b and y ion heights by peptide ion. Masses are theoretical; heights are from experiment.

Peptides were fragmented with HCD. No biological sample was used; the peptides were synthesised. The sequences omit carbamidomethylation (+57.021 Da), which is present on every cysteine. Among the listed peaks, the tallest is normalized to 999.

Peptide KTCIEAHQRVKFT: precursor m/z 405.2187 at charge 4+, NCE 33
1. 120.066	763 [y1]
2. 195.594	55 [b3 2+]
3. 230.150	139 [b2]
4. 267.134	388 [y2]
5. 305.843	180 [y7 3+]
6. 325.703	153 [y5 2+]
7. 329.523	153 [y8 3+]
8. 389.732	361 [y6 2+]
9. 390.181	582 [b3]
10. 395.229	208 [y3]
11. 408.549	14 [b10 3+]
12. 410.231	28 [y10 3+]
13. 451.247	83 [b11 3+]
14. 458.262	999 [y7 2+]
15. 463.575	139 [y11 3+]
16. 493.780	763 [y8 2+]
17. 497.258	55 [y12 3+]
18. 500.270	97 [b12 3+]
19. 503.265	291 [b4]
20. 558.301	513 [y9 2+]
21. 562.785	55 [b9 2+]
22. 612.319	166 [b10 2+]
23. 614.844	361 [y10 2+]
24. 632.307	55 [b5]
25. 650.398	166 [y5]
26. 676.367	69 [b11 2+]
27. 694.859	333 [y11 2+]
28. 778.457	361 [y6]
29. 915.516	55 [y7]
30. 986.553	28 [y8]
31. 1115.596	28 [y9]

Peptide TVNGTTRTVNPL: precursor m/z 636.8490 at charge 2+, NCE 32
1. 132.102	50 [y1]
2. 201.123	300 [b2]
3. 229.155	999 [y2]
4. 343.198	60 [y3]
5. 730.384	100 [b7]
6. 800.462	70 [y7]
7. 831.432	40 [b8]
8. 901.510	60 [y8]
9. 930.500	120 [b9]
10. 958.532	250 [y9]
11. 1044.543	759 [b10]
12. 1072.575	789 [y10]

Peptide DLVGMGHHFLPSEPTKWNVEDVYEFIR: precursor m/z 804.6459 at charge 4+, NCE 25
1. 175.119	40 [y1]
2. 229.118	779 [b2]
3. 288.203	20 [y2]
4. 328.187	180 [b3]
5. 364.192	60 [y5 2+]
6. 385.208	80 [b4]
7. 435.271	80 [y3]
8. 497.732	380 [b9 2+]
9. 554.274	819 [b10 2+]
10. 564.314	140 [y4]
11. 585.295	20 [y9 2+]
12. 599.305	40 [y14 3+]
13. 602.800	40 [b11 2+]
14. 646.316	40 [b12 2+]
15. 703.681	779 [y17 3+]
16. 710.329	60 [b7]
17. 710.838	240 [b13 2+]
18. 716.023	40 [b19 3+]
19. 727.377	420 [y5]
20. 735.357	20 [y11 2+]
21. 741.376	60 [y18 3+]
22. 759.037	40 [b20 3+]
23. 759.364	120 [b14 2+]
24. 797.379	120 [b21 3+]
25. 799.404	40 [y12 2+]
26. 826.446	140 [y6]
27. 830.402	40 [b22 3+]
28. 847.388	80 [b8]
29. 898.454	420 [y14 2+]
30. 900.778	100 [y22 3+]
31. 941.473	240 [y7]
32. 944.458	80 [y23 3+]
33. 962.976	60 [y15 2+]
34. 963.466	979 [y24 3+]
35. 994.456	120 [b9]
36. 996.488	599 [y25 3+]
37. 1006.492	120 [y16 2+]
38. 1023.996	40 [b18 2+]
39. 1055.018	999 [y17 2+]
40. 1070.515	200 [y8]
41. 1073.531	40 [b19 2+]
42. 1107.540	460 [b10]
43. 1111.560	60 [y18 2+]
44. 1169.584	60 [y9]
45. 1185.094	20 [y19 2+]
46. 1195.565	60 [b21 2+]
47. 1245.099	40 [b22 2+]
48. 1253.624	40 [y20 2+]
49. 1283.627	60 [y10]
50. 1469.706	60 [y11]

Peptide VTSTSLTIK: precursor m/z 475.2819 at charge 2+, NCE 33
1. 147.113	150 [y1]
2. 201.123	400 [b2]
3. 260.197	140 [y2]
4. 361.245	280 [y3]
5. 389.203	40 [b4]
6. 474.329	90 [y4]
7. 561.361	210 [y5]
8. 662.408	220 [y6]
9. 749.440	999 [y7]
10. 850.488	559 [y8]

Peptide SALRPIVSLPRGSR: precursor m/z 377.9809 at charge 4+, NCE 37
1. 159.076	253 [b2]
2. 175.119	325 [y1]
3. 214.634	48 [b4 2+]
4. 262.151	24 [y2]
5. 263.161	60 [b5 2+]
6. 286.667	205 [y5 2+]
7. 319.172	193 [y3]
8. 343.209	72 [y6 2+]
9. 361.221	72 [y10 3+]
10. 386.725	397 [y7 2+]
11. 413.254	108 [y11 3+]
12. 428.262	180 [b4]
13. 436.259	530 [y8 2+]
14. 445.602	12 [b13 3+]
15. 450.949	578 [y12 3+]
16. 474.628	313 [y13 3+]
17. 492.801	277 [y9 2+]
18. 525.314	24 [b5]
19. 541.327	999 [y10 2+]
20. 572.326	108 [y5]
21. 667.899	12 [b13 2+]
22. 685.410	24 [y6]
23. 737.467	96 [b7]
24. 772.442	72 [y7]
25. 871.511	72 [y8]
26. 984.595	12 [y9]

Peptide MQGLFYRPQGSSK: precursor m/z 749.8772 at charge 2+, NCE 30
1. 147.113	190 [y1]
2. 234.145	160 [y2]
3. 260.106	460 [b2]
4. 317.128	569 [b3]
5. 321.177	40 [y3]
6. 378.198	110 [y4]
7. 430.212	120 [b4]
8. 591.817	40 [y10 2+]
9. 603.310	270 [y6]
10. 620.328	370 [y11 2+]
11. 684.357	300 [y12 2+]
12. 759.411	250 [y7]
13. 896.445	170 [b7]
14. 922.474	460 [y8]
15. 1069.542	659 [y9]
16. 1121.556	60 [b9]
17. 1182.627	150 [y10]
18. 1239.648	999 [y11]
19. 1265.609	100 [b11]
20. 1352.642	80 [b12]
21. 1367.707	70 [y12]

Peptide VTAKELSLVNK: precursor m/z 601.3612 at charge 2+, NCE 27
1. 147.113	999 [y1]
2. 201.123	200 [b2]
3. 261.156	425 [y2]
4. 360.224	75 [y3]
5. 465.785	175 [y8 2+]
6. 473.308	75 [y4]
7. 501.303	350 [y9 2+]
8. 529.298	200 [b5]
9. 551.827	450 [y10 2+]
10. 560.340	175 [y5]
11. 642.382	125 [b6]
12. 673.424	150 [y6]
13. 729.414	75 [b7]
14. 802.467	375 [y7]
15. 842.498	175 [b8]
16. 930.562	125 [y8]
17. 941.567	150 [b9]
18. 1001.599	275 [y9]

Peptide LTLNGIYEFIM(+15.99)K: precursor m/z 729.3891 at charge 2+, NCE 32
1. 147.113	140 [y1]
2. 215.139	709 [b2]
3. 294.148	569 [y2]
4. 407.232	270 [y3]
5. 442.266	50 [b4]
6. 499.287	90 [b5]
7. 554.301	380 [y4]
8. 683.343	250 [y5]
9. 846.407	999 [y6]
10. 959.491	150 [y7]
11. 1016.512	440 [y8]
12. 1130.555	470 [y9]
13. 1243.639	170 [y10]
14. 1344.687	50 [y11]